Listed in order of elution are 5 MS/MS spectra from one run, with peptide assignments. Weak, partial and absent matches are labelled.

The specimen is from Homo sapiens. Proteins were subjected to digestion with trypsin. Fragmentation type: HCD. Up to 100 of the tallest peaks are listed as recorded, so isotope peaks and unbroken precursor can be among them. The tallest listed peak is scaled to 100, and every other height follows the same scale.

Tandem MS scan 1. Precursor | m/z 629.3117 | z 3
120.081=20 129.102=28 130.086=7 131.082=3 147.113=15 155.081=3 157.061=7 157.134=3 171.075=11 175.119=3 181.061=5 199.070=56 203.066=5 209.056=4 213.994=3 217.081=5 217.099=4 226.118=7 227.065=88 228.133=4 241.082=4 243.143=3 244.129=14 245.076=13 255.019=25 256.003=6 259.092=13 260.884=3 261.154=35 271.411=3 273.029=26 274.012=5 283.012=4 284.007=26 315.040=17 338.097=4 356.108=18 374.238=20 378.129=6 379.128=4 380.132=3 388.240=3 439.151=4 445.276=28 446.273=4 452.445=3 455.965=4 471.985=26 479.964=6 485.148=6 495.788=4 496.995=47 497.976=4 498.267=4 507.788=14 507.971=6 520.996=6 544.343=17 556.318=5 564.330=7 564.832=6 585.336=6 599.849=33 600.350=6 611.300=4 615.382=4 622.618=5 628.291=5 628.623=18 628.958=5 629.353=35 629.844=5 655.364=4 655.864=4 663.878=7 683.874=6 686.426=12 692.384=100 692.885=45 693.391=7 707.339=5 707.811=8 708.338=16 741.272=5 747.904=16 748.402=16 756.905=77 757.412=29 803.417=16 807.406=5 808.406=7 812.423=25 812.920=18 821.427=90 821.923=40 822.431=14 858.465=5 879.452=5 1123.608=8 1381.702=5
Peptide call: [+42.0106]-SDEEGQALRGDAAVALNK
Probability correct: 99%
Protein: Ras-related protein Rab-17 (RAB17, Q9H0T7)
Species: Homo sapiens
Order not shown by the fragments: S1-D2, G10-D11
Fragment matches: y14(2+) at 692.384; y16(2+) at 821.427; b2-H2O at 227.065; y15(2+) at 756.905; y14(2+)+i at 692.885; y16(2+)+i at 821.923; y2 at 261.154; y12(2+) at 599.849; y15(2+)+i at 757.412; y1-H2O at 129.102; y4 at 445.276; y16-H2O(2+) at 812.423; y3 at 374.238; y16-H2O(2+)+i at 812.920; b3-H2O at 356.108; y5 at 544.343; y15-NH3(2+) at 748.402; y15-H2O(2+) at 747.904; y1 at 147.113; y2-NH3 at 244.129; y16(2+)+2i at 822.431; y10(2+) at 507.788; b2 at 245.076; int(EE) at 259.092; y7 at 686.426; y14(2+)+2i at 693.391; y11(2+) at 564.330; y13(2+) at 663.878; y1-NH3 at 130.086; y14-NH3(2+) at 683.874; y11(2+)+i at 564.832; b4-H2O at 485.148; y12(2+)+i at 600.350; a2 at 217.081; b7-H2O at 741.272; y9 at 858.465; y6 at 615.382; int(EE-H2O) at 241.082; y13-NH3(2+) at 655.364; int(LN) at 228.133; y13-NH3(2+)+i at 655.864; y2-H2O at 243.143; y2(2+) at 131.082

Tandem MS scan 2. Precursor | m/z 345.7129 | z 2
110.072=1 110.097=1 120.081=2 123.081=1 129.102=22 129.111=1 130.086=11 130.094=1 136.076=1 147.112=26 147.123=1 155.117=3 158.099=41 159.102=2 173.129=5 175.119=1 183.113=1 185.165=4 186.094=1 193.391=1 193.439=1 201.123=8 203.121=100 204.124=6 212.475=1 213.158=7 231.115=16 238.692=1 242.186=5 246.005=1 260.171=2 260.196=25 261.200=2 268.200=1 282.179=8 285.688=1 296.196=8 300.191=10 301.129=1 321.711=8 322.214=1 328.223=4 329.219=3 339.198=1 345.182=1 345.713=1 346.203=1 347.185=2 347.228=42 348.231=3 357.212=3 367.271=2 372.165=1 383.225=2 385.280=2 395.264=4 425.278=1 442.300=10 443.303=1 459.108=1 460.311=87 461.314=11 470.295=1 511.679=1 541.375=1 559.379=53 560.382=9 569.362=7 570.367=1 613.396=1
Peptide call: MVISLK
Probability correct: 65%
Could also be: MVLSLK (prob. 25%)
Leucine and isoleucine cannot be told apart here.
Fragment matches (best match): a2 at 203.121; y4 at 460.311; y5 at 559.379; y1 at 147.112; y2 at 260.196; y1-H2O at 129.102; b2 at 231.115; y1-NH3 at 130.086; y4+i at 461.314; y4-H2O at 442.300; int(VIS) at 300.191; y5+i at 560.382; int(IS) at 201.123; int(VIS-H2O) at 282.179; int(VI) at 213.158; a2+i at 204.124; y2-H2O at 242.186; int(IS-CO) at 173.129; int(VI-CO) at 185.165; y3-H2O at 329.219; y2+i at 261.200; int(IS-H2O) at 183.113; y4-H2O+i at 443.303; precursor(2+) at 345.713

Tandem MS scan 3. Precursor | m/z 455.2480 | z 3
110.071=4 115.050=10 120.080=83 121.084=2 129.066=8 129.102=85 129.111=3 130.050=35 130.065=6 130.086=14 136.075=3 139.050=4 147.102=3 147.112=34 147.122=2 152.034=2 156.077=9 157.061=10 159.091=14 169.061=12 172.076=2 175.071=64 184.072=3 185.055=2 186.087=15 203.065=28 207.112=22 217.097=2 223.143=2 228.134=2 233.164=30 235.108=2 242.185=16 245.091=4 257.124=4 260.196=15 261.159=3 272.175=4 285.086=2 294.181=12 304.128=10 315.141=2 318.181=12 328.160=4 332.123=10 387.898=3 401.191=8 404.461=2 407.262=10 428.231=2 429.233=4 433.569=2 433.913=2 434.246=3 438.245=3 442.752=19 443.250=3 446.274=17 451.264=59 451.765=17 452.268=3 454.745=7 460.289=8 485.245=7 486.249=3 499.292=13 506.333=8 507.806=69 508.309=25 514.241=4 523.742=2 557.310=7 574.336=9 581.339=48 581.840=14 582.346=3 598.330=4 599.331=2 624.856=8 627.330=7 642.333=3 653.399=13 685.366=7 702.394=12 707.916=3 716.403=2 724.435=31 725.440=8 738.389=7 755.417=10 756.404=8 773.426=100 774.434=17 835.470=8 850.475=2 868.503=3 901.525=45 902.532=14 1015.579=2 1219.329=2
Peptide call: DSFLKAQQWLK
Probability correct: 99%
Protein: Ras-related protein Rab-17 (RAB17, Q9H0T7)
Species: Homo sapiens
Order not shown by the fragments: none
Fragment matches: y6 at 773.426; y1-H2O at 129.102; immonium F at 120.080; y8(2+) at 507.806; a2 at 175.071; y7(2+) at 451.264; y9(2+) at 581.339; y7 at 901.525; y1 at 147.112; int(FL-CO) at 233.164; b2 at 203.065; y8(2+)+i at 508.309; int(SF-CO) at 207.112; y7-NH3(2+) at 442.752; y7(2+)+i at 451.765; y6+i at 774.434; y3 at 446.274; y2-H2O at 242.185; y2 at 260.196; y9(2+)+i at 581.840; y7+i at 902.532; y1-NH3 at 130.086; immonium W at 159.091; y8-NH3(2+) at 499.292; y5 at 702.394; b3-H2O at 332.123; y4 at 574.336; y6-NH3 at 756.404; int(FLKA) at 460.289; y10(2+) at 624.856; y5-NH3 at 685.366; y4-NH3 at 557.310; int(AQQ) at 328.160; int(AQQW) at 514.241; int(QQ) at 257.124; y7(2+)+2i at 452.268; y9(2+)+2i at 582.346; int(FL) at 261.159; y7-NH3(2+)+i at 443.250; y9(3+) at 387.898; int(SF-H2O) at 217.097; immonium F+i at 121.084; int(QW) at 315.141; b2-H2O at 185.055; int(SF) at 235.108

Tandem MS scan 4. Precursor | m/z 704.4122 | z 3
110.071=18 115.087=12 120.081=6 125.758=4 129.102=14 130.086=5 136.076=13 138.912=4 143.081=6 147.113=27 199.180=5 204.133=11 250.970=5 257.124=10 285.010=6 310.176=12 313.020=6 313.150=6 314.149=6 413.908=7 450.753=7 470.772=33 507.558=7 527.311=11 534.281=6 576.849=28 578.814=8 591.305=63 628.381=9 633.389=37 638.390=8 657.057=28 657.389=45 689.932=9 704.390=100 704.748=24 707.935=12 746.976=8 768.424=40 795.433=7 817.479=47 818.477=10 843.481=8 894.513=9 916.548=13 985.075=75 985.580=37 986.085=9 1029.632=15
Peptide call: AAPSQPRVFKLVLLGSGSVGK
Probability correct: 90%
Protein: Ras-related protein Rab-17 (RAB17, Q9H0T7)
Species: Homo sapiens
Order not shown by the fragments: P3-K10, S16-V19
Fragment matches: y19(2+) at 985.075; y7 at 591.305; y9 at 817.479; y19(3+)+i at 657.389; y19(2+)+i at 985.580; y19(3+) at 657.057; y1 at 147.113; y11 at 1029.632; y1-H2O at 129.102; y10 at 916.548; a2 at 115.087; y2 at 204.133; y9+i at 818.477; y19(2+)+2i at 986.085; y6 at 534.281; int(PSQ) at 313.150; b2 at 143.081; immonium F at 120.081; y1-NH3 at 130.086

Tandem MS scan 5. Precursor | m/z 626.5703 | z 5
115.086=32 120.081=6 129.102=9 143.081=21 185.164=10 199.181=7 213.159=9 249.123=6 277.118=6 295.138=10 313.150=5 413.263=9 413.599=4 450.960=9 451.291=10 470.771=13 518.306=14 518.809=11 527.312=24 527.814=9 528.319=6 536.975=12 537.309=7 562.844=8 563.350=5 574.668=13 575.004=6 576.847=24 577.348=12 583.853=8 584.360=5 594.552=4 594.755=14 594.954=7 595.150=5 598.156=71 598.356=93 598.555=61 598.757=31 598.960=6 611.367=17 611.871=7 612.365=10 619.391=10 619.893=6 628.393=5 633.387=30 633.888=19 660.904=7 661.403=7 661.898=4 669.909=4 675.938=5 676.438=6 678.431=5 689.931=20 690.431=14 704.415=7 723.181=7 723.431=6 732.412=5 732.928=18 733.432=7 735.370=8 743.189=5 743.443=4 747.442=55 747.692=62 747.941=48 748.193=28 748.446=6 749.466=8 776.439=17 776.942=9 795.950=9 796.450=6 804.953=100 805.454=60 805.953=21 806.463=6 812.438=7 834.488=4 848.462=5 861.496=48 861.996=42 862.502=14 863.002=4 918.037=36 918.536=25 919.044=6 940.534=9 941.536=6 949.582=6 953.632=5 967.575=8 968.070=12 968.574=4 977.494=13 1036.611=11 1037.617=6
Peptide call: AAPSQPRVFKLVLLGSGSVGKSSLALRYVK
Probability correct: 99%
Protein: Ras-related protein Rab-17 (RAB17, Q9H0T7)
Species: Homo sapiens
Order not shown by the fragments: P3-L11, G20-K21, S23-L24, L26-K30
Fragment matches: y16(2+) at 804.953; b11(2+) at 598.356; y28(5+) at 598.156; y16(2+)+i at 805.454; b17(2+) at 861.496; b17(2+)+i at 861.996; y18(2+) at 918.037; a2 at 115.086; y18(2+)+i at 918.536; b2 at 143.081; y16(2+)+2i at 805.953; y14(2+) at 732.928; y15(2+) at 776.439; y11(2+) at 611.367; b17(2+)+2i at 862.502; b17(3+) at 574.668; y16(3+) at 536.975; y19(2+)+i at 968.070; y9 at 1036.611; y29(5+) at 612.365; int(PSQ-H2O) at 295.138; y16-H2O(2+) at 795.950; y15(2+)+i at 776.942; y1-H2O at 129.102; y6 at 749.466; y19(2+) at 967.575; b13(2+) at 704.415; y11(2+)+i at 611.871; y14(2+)+i at 733.432; y16(3+)+i at 537.309; y12(2+) at 660.904; y12(2+)+i at 661.403; immonium F at 120.081; b17(3+)+i at 575.004; y9+i at 1037.617; y8 at 949.582; y16-H2O(2+)+i at 796.450; y18(2+)+2i at 919.044; int(PRVFK) at 628.393; y5 at 678.431; int(PSQ) at 313.150; b17(2+)+3i at 863.002; y19(2+)+2i at 968.574